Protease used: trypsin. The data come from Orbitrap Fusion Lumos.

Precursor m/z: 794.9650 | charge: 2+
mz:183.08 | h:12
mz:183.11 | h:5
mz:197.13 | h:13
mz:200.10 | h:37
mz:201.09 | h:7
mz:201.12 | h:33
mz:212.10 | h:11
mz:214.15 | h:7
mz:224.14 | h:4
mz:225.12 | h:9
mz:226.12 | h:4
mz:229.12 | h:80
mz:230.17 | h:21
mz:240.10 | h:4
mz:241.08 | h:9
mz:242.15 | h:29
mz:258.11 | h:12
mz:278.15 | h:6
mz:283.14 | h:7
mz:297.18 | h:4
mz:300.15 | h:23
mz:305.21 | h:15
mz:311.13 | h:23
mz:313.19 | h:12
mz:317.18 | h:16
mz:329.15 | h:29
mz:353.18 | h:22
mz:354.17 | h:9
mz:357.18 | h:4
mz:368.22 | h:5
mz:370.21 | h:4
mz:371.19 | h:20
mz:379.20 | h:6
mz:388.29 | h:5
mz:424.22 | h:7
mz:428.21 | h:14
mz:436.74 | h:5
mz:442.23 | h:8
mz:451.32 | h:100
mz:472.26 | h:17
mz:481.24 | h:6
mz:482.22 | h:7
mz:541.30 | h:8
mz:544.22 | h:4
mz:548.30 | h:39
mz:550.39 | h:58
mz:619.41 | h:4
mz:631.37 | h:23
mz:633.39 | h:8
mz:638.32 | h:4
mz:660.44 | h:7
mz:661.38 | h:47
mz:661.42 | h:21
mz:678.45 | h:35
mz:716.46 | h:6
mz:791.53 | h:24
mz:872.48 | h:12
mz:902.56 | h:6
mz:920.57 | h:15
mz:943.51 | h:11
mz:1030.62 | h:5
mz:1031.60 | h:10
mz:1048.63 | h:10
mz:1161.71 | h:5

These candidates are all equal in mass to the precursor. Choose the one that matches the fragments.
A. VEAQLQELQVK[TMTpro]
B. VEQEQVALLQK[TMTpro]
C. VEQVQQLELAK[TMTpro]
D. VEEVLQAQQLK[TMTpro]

VEAQLQELQVK[TMTpro], choice A. How many b and y ions does each candidate match? 11 for A, 3 for B, 3 for C and 2 for D.

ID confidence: confident
Labelled peaks: 451.32 is y1, 550.39 is y2, 678.45 is y3, 791.53 is y4, 920.57 is y5, 1048.63 is y6, 1161.71 is y7, 229.12 is b2, 300.15 is b3, 428.21 is b4, 541.30 is b5, 660.44 is y3-H2O, 661.42 is y3-NH3, 902.56 is y5-H2O, 1030.62 is y6-H2O, 1031.60 is y6-NH3, 201.12 is a2, 183.08 is internal-EA-H2O, 200.10 is internal-AQ, 201.09 is internal-EA, 214.15 is internal-QL-CO, 240.10 is internal-QE-H2O, 242.15 is internal-QL, 258.11 is internal-QE, 311.13 is internal-EAQ-H2O, 313.19 is internal-AQL, 329.15 is internal-EAQ, 353.18 is internal-LQE-H2O, 370.21 is internal-QLQ, 371.19 is internal-LQE, 442.23 is internal-EAQL, 305.21 is cleaved tag